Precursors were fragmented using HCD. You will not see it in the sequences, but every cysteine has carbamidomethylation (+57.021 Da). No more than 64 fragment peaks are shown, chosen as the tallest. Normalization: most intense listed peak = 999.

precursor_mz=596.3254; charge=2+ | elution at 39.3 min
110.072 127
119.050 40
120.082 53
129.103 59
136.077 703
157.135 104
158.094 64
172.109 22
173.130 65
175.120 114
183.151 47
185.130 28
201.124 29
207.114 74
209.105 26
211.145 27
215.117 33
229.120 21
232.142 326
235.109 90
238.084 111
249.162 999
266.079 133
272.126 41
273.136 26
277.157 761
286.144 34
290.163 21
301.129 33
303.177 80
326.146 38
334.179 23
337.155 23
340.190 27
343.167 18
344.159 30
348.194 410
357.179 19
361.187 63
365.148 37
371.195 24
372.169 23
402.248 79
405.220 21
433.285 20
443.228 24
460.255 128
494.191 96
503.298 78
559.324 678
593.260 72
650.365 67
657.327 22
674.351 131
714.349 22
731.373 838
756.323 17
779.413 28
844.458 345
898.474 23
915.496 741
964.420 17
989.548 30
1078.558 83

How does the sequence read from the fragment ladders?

Precursor record: m/z 596.3254 | charge 2+ | neutral mass 1190.636 Da.

The y-ion series, read from the C-terminus, with a start of 19.018 (water plus a proton):
y1 175.120: +156.102 = R
y2 232.142: +57.022 = G
y3 361.187: +129.045 = E
y4 460.255: +99.068 = V
y5 559.324: +99.069 = V
y6 674.351: +115.027 = D
y7 731.373: +57.022 = G
y8 844.458: +113.085 = L/I
y9 915.496: +71.038 = A
y10 1078.558: +163.062 = Y
From the last y ion up to MH+: 113.09 = L/I

b ions: N-terminus first, starting mass one proton (1.007):
b2 277.157: +276.150 = a gap (could be L/I + Y, in either order)
b3 348.194: +71.037 = A

The sequence assigned to this spectrum is IYAIGDVVEGR, and its computed mass is 1190.630 Da. These steps cannot tell L from I.

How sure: 99%
Assigned peaks: 136.077 (Imm-Y), 157.135 (int AI-CO), 158.094 (y1-NH3), 175.120 (y1), 185.130 (int AI), 201.124 (int VE-CO), 207.114 (int YA-CO), 215.117 (y2-NH3), 229.120 (int VE), 232.142 (y2), 235.109 (int YA), 249.162 (a2), 272.126 (int GDV), 277.157 (b2), 286.144 (int IGD), 344.159 (y3-NH3), 348.194 (b3), 357.179 (int AIGD), 361.187 (y3), 371.195 (int GDVV), 443.228 (y4-NH3), 460.255 (y4), 559.324 (y5), 657.327 (y6-NH3), 674.351 (y6), 714.349 (y7-NH3), 731.373 (y7), 844.458 (y8), 898.474 (y9-NH3), 915.496 (y9), 1078.558 (y10)